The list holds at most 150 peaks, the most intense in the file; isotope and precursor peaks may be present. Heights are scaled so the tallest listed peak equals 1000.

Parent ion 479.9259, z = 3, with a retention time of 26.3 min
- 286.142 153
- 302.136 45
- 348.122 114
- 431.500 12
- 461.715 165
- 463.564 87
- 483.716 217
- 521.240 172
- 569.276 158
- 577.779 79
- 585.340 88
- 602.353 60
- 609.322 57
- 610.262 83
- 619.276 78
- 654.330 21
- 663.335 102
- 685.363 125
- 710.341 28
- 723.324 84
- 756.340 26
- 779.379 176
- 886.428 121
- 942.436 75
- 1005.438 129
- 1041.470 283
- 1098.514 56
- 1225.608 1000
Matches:
* LVAIGDIHGDYHK (prob. 90%)
Chemical formula: C65H100N18O19
Mass error: +10.2 ppm
Share of listed intensity explained: 54%
From protein: Calcineurin-like phosphoesterase domain-containing protein (CHLRE_17g718800v5, A0A2K3CQ45)
Location: 62-74
Marked peaks: 1225.608 y11, 1041.470 y9, 483.716 y8-H2O^2+, 521.240 y9^2+, 569.276 y10-NH3^2+, 577.779 y10^2+, 619.276 y5, 756.340 y6, 654.330 y12-NH3^2+

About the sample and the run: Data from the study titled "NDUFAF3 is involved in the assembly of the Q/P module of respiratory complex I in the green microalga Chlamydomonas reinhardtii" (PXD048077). The sample material stems from Chlamydomonas reinhardtii. The study asks how mitochondrial complex I, including the ferredoxin bridge and carbonic anhydrase domain, is assembled in Chlamydomonas reinhardtii, focusing on the assembly factor NDUFAF3. Mitochondria from a strain with C-terminally 3xFLAG-tagged NDUFAF3 were used for anti-FLAG immunoprecipitations, compared with wild-type mitochondria. Protein G immunoprecipitations with or without TYKY antibodies were also run, and interacting proteins were identified by mass spectrometry. Proteins were subjected to digestion with trypsin. Acquired on Q Exactive.